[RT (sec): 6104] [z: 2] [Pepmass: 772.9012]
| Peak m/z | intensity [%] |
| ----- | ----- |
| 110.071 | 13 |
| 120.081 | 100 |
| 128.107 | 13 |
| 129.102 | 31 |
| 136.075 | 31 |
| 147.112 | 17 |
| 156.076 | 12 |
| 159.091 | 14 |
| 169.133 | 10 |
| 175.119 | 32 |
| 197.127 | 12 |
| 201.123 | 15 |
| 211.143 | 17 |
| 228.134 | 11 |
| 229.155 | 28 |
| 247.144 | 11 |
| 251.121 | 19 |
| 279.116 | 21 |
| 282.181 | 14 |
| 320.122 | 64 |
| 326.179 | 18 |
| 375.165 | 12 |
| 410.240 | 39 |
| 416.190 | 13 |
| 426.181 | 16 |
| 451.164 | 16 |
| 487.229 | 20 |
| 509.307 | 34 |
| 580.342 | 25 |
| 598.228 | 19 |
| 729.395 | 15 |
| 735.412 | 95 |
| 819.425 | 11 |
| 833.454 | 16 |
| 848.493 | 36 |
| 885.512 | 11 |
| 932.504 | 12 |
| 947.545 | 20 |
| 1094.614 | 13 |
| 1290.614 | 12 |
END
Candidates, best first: {"GDFMFVIPALQVAH": "99%"}
Formula: C73H109N17O18S
Calculated monoisotopic mass: 1543.7857 Da
Precursor error: +1.4 ppm
Share of listed intensity explained: 55%
Backbone bonds with an ion: 7 of 13
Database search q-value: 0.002
Measured neutral mass: 1543.788 Da
Cleavage: one end was not made by the enzyme
Ions assigned: 120.081 imm(F) | 735.412 y7 | 320.122 b3 | 410.240 int. PALQ | 848.493 y8 | 509.307 int. PALQV | 580.342 int. PALQVA | 598.228 b5 | 326.179 y3 | 451.164 b4 | 426.181 int. FMF | 282.181 int. IPA | 110.071 imm(H) | 1094.614 y10 | 156.076 y1

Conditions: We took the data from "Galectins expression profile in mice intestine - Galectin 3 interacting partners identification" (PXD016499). Material from Mus musculus was analysed. The digesting enzyme was trypsin. The technique used to fragment the peptides was HCD.